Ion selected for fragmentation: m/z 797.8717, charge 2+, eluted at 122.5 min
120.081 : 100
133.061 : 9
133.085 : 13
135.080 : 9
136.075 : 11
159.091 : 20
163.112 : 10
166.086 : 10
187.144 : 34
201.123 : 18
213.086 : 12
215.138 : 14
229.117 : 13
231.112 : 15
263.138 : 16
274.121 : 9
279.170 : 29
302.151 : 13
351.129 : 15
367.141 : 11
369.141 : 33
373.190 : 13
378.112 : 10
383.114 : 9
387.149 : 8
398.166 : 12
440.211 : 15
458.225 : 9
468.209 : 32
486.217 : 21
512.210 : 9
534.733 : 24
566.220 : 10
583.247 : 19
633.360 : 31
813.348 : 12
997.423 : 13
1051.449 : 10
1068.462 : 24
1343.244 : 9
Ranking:
1) DPSSVPNADNAFTLF	99%
Mods: none; Elemental formula: C71H103N17O25; Error: -1.4 ppm; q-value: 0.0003; Protein: Conserved oligomeric Golgi complex subunit 3 (COG3, Q96JB2); Precursor neutral mass: 1593.729 Da; Peptide ends: one end was not made by the enzyme; Order not shown by the fragments: D1-P2, P6-N10, F12-T13
Peak identities: {"y1": 166.086, "y2": 279.170, "b2": 213.086, "b4": 387.149, "b5": 486.217, "b10": 997.423, "b11": 1068.462, "b4-H2O": 369.141, "b5-H2O": 468.209, "a5": 458.225, "int. TL-CO": 187.144, "int. TL": 215.138, "int. PNAD": 398.166, "int. PNADN": 512.210, "int. PNADNA": 583.247, "immonium F": 120.081}

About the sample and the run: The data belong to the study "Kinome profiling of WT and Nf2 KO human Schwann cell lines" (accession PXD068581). Species of origin: Homo sapiens. Recorded for this sample: strain: hTERT ipn02.3 2lambda Schwann cell line; material: cultured Schwann cells; genotype: NF2 knockout; clone: NF2 knockout clone 3; medium: DMEM with 10% fetal bovine serum; extract: multiplexed kinase inhibitor bead (MIB) enrichment. Protease used: trypsin. Spectra from Q Exactive HF, fragmentation method HCD.